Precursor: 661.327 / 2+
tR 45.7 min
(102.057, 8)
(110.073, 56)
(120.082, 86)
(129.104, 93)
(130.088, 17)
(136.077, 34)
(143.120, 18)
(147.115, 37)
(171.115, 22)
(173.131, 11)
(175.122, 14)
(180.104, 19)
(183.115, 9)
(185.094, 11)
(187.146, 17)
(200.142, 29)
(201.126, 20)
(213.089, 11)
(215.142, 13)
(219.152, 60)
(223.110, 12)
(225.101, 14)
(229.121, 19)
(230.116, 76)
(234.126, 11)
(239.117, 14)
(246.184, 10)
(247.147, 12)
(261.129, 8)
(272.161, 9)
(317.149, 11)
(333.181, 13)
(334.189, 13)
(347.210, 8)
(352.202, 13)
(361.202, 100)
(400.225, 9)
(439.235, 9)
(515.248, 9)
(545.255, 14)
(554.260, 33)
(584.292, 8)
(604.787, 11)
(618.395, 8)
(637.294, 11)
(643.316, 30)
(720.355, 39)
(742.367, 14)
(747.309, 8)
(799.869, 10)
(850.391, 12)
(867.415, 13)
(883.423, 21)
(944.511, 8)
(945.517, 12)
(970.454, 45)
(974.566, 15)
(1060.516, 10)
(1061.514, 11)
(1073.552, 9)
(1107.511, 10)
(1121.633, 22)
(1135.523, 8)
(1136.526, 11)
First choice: ITHSYPFDWR
How sure: high, 99%
Molecular formula: C63H84N16O16 | Calculated monoisotopic mass: 1320.6251 Da | Matched intensity: 40% | Bonds covered: 7 of 9 | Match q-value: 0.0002 | Stretches of unproven order: P6-D8
Peaks accounted for:
175.122 y1
361.202 y2
720.355 y5
883.423 y6
970.454 y7
1107.511 y8
554.260 y8++
604.787 y9++
215.142 b2
352.202 b3
439.235 b4
545.255 y8-H2O++
334.189 b3-H2O
584.292 b5-H2O
187.146 a2
110.073 imm. H
120.082 imm. F
136.077 imm. Y

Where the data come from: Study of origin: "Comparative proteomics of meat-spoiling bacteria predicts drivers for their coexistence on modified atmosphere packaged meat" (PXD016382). Digested with trypsin. The instrument in this experiment was Q Exactive HF-X; ions were fragmented by HCD.